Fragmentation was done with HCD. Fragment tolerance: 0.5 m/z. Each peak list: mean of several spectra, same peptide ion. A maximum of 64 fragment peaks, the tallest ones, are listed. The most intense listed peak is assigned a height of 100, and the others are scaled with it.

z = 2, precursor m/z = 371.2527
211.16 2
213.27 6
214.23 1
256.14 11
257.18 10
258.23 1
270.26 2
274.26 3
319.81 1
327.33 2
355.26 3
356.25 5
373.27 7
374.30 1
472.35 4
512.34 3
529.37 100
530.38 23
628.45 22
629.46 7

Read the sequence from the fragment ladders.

A precursor at m/z 371.2527 with charge 2+ means a neutral mass of 740.491 Da.

Beginning at water plus a proton (19.018), read the y ions from the C-terminus:
y2 274.26: +255.24 = possibly R + V (order not shown)
y3 373.27: +99.01 = V
y4 472.35: +99.08 = V
y5 529.37: +57.02 = G
y6 628.45: +99.08 = V
Beyond the last y ion, up to the whole peptide (MH+): 113.05 = L/I

Start at 1.007 (a proton) and follow the b series from the N-terminus:
b2 213.27: +212.26 = possibly D + P, or L/I + V (order not shown)
b3 270.26: +56.99 = G

From these steps alone: LVGVV[255.24 Da]. L is written for L/I.

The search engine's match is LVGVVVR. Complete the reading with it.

The gap of 255.24 is VR, calculated 255.170.
Peptide mass: 740.491 Da (calculated).

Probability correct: 0.99
Fragment ions: y_2 at 274.26, y_3 at 373.27, y_4 at 472.35, y_5 at 529.37, y_6 at 628.45, b_2 at 213.27, b_3 at 270.26, y_2-H2O at 256.14, y_3-H2O at 355.26, y_3-NH3 at 356.25, y_5-NH3 at 512.34, y_3 iso1 at 374.30, y_5 iso1 at 530.38, y_6 iso1 at 629.46